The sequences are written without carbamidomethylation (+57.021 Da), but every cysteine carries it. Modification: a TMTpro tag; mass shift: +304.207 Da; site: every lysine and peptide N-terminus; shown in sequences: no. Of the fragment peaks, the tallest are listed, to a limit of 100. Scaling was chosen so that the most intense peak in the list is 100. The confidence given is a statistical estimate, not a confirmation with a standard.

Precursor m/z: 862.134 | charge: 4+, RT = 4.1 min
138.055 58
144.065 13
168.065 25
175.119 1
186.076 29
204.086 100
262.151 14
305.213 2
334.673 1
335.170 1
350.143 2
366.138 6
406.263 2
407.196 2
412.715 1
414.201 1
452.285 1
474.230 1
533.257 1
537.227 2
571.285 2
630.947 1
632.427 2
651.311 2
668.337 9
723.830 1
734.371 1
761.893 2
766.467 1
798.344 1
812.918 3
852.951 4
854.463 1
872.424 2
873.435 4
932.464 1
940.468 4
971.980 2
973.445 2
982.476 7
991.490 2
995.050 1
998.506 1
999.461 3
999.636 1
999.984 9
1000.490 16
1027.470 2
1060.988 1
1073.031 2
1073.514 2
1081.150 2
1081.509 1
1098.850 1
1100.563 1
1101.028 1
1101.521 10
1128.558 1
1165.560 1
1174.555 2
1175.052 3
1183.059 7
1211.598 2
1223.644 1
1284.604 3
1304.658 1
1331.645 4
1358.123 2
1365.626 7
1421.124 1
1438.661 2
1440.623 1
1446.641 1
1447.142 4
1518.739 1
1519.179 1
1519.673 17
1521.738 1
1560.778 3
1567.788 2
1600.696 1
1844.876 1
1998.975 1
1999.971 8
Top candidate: FEN[Glycan:HexNAc5Hex3Fuc1]QTGFPPPDSR isolated at M+2 (prob. 90%)
Modifications: an N-glycan of composition HexNAc5Hex3Fuc1 on N3 | Elemental formula: C138[13C]7H224N24[15N]2O69 | Intensity explained: 72% | Cleavages seen: 8 of 12 | Protein match: Versican core protein (VCAN, P13611) | Species: Homo sapiens | Precursor neutral mass: 3444.507 Da (M+2 peak) | Residues the ladder does not order: E2-N3, Q4-T5, G6-F7, P10-D11
Peak identities:
HexNAc fragment oxonium	138.055
HexNAc fragment oxonium	144.065
HexNAc-2H2O oxonium	168.065
y1+	175.119
HexNAc-H2O oxonium	186.076
HexNAc oxonium	204.086
y2+	262.151
whole tag	305.213
y6++	334.673
HexHexNAc oxonium	366.138
b1+	452.285
y4+	474.230
y5+	571.285
y6-NH3+	651.311
y6+	668.337
y8+	872.424
y8+ 13C	873.435
Y1++	999.984
Y1++ 13C	1000.490
Y1+Fuc++	1073.031
a7+	1100.563
y10+	1101.521
b7+	1128.558
Y2+Fuc++	1174.555
Y2+Fuc++ 13C	1175.052
b9-H2O+	1304.658
Y1+	1998.975
Y1+ 13C	1999.971

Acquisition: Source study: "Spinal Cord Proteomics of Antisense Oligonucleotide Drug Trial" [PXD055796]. The sample originates from Homo sapiens. Conditions of this sample: run type: fraction series; material: spinal cord tissue; extract: high-pH reversed-phase peptide fraction; fraction: 56. Digestion: trypsin. Tandem mass spectra were obtained on Orbitrap Astral by means of HCD fragmentation.